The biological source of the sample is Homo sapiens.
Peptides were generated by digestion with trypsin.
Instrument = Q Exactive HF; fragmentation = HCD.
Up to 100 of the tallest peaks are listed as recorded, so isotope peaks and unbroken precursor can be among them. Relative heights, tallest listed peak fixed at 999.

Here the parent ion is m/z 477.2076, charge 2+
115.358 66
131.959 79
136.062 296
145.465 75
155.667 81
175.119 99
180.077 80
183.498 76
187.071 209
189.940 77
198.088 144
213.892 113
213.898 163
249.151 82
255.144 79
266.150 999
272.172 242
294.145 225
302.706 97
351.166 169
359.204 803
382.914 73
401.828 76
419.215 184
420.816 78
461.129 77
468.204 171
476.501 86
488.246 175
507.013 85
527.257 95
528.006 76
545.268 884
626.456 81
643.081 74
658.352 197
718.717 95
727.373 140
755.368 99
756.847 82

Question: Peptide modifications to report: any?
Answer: Yes. On the peptide: phosphorylation on S2.

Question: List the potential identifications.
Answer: QS(ph)LGESPR
Match confidence: 99%
Also possible: none

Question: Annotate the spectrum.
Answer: y1 175.12 | internal GE 187.07 | b2-H3PO4 198.09 | y2-NH3 255.14 | y2 272.17 | y3 359.20 | parent-H2O^2 468.20 | y4 488.25 | y5-H2O 527.26 | y5 545.27 | y6 658.35 | y7-H3PO4 727.37

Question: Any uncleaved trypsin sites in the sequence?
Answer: Missed cleavages: none.

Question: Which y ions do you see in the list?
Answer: y1, y2, y3, y4, y5 and y6.

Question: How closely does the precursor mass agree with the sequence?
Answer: The theoretical value, m/z 477.2080, yields a relative error of -0.9 ppm.